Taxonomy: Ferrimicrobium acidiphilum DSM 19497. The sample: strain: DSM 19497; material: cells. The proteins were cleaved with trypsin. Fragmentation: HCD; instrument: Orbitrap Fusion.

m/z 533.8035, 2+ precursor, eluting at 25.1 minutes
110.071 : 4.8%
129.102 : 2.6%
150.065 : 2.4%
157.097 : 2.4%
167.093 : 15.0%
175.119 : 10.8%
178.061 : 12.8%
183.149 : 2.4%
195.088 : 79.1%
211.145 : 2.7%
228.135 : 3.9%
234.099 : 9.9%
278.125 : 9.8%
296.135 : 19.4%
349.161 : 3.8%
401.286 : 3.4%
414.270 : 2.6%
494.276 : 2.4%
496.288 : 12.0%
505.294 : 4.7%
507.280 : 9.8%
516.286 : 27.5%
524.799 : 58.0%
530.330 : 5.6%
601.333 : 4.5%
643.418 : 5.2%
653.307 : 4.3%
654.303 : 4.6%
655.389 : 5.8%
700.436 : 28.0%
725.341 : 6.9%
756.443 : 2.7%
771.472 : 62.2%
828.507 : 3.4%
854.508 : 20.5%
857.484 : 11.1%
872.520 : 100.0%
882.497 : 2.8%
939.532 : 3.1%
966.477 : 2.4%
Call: GHTAGLELLR
Posterior probability: 99%
Formula: C46H79N15O14 | Calculated monoisotopic mass: 1065.5931 Da | Mass error: -0.6 ppm | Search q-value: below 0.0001 | Protein's organism: Ferrimicrobium acidiphilum | Precursor neutral mass: 1065.592 Da
Fragment ions:
872.520,y8
195.088,b2
771.472,y7
524.799,precursor-18^2
700.436,y6
854.508,y8-18
296.135,b3
167.093,a2
496.288,y9-18^2
175.119,y1
278.125,b3-18
530.330,y4
643.418,y5
110.071,imm. H
505.294,y9^2
349.161,b4-18
401.286,y3
Another precursor seems to contribute: VGAIAGC[+57.0215]YVR, charge 2, m/z 533.28; its peaks: b2 157.097, b3 228.135, y5 654.303, y6 725.341, y9 966.477